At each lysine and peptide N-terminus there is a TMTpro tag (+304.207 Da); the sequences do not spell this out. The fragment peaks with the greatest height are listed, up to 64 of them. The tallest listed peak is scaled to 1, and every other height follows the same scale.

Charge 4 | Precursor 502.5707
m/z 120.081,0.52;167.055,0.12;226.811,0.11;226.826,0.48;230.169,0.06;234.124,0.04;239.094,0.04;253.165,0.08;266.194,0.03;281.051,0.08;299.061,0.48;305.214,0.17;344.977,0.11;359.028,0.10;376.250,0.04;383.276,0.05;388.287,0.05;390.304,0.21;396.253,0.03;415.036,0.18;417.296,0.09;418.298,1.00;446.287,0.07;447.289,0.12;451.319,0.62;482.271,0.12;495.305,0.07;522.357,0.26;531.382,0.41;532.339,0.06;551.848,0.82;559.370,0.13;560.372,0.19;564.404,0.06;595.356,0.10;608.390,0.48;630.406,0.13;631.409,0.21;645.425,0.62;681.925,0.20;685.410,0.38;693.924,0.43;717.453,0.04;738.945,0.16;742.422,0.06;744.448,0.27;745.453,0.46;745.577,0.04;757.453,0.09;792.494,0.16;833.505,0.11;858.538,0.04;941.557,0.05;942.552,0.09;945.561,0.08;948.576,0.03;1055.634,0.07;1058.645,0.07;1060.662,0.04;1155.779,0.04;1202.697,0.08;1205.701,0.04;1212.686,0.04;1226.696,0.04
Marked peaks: 451.32 = y1+ +K | 522.36 = y2+ +A | 833.51 = y5+ +PDV | 495.31 = y6++ +R | 551.85 = y7++ +L | 608.39 = y8++ +L | 681.93 = y9++ +F | 738.95 = y10++ +N | 418.30 = b1+ +L | 531.38 = b2+ +I | 645.43 = b3+ +N | 792.49 = b4+ +F | 693.92 = b9++ | 253.17 = y2-NH3++ | 685.41 = b9-NH3++ | 390.30 = a1+ | 383.28 = internal-LLR | 482.27 = internal-LRPD | 120.08 = immonium F | 305.21 = intact tag
Potential peptides: {"LINFLLRPDVAK": "99%"}
Chemical formula: C82[13C]14H161N19[15N]4O22
Error: -0.0 ppm
Cleavages seen: 10 of 11
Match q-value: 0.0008
Order not shown by the fragments: P8-D9

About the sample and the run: The protease used was trypsin. Instrument used: Orbitrap Fusion Lumos.